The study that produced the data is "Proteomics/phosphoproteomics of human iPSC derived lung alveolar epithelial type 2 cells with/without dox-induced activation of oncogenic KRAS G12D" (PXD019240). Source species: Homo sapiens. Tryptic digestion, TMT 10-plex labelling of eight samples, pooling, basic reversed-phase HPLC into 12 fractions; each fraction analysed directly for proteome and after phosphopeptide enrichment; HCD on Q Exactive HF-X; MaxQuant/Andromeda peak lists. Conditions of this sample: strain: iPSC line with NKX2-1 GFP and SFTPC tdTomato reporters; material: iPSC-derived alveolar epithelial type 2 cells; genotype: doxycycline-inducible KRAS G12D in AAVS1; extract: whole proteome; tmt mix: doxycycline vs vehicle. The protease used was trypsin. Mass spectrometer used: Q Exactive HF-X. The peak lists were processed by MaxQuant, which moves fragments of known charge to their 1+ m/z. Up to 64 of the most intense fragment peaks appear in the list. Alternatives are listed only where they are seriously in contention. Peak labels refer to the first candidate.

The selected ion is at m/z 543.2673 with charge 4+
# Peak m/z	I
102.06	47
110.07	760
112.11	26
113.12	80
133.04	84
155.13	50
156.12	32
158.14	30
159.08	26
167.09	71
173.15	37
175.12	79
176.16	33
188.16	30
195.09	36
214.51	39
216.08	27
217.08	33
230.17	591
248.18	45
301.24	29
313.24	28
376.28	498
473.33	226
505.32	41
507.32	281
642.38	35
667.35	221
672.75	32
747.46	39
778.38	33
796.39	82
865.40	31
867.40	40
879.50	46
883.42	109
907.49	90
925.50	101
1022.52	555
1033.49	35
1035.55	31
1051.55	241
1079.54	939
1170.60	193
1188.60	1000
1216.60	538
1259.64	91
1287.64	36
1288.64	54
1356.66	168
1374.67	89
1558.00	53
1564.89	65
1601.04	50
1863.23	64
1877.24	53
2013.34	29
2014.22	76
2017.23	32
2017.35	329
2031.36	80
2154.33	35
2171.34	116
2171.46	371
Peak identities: 376.28 is y1 +K(+229.16), 507.32 is y2 +M, 667.35 is y3 +C(+57.02), 796.39 is y4 +E, 883.42 is y5 +S, 747.46 is b2 +(+229.16)-C(+57.02)K(+229.16), 907.49 is b3 +C(+57.02), 1022.52 is b4 +N(+0.98), 1079.54 is b5 +G, 1216.60 is b6 +H, 1287.64 is b7 +A, 1374.67 is b8 +S, 778.38 is y4-H2O, 1356.66 is b8-H2O, 879.50 is a3, 1051.55 is a5, 1188.60 is a6, 1259.64 is a7, 159.08 is internal-AS, 167.09 is internal-GH-CO, 195.09 is internal-GH, 217.08 is internal-SE, 102.06 is imm(E), 110.07 is imm(H), 133.04 is imm(C(cam)), 230.17 is tag ion, 1288.64 is b7 isotope
Best hit: (+229.16)-C(+57.02)K(+229.16)C(+57.02)N(+0.98)GHASEC(+57.02)MK(+229.16), very high, 99%
PTMs: a TMT 6/10/11-plex tag on the N-terminus, carbamidomethylation on C1, a TMT 6/10/11-plex tag on K2, carbamidomethylation on C3, deamidation on N4, carbamidomethylation on C10 and a TMT 6/10/11-plex tag on K12
Molecular formula: C79[13C]12H151N22[15N]3O27S4
Error: -0.3 ppm
Intensity explained: 72%
Bonds covered: 10 of 11
Protein match: Laminin subunit gamma-1 (LAMC1, P11047)
Species: Homo sapiens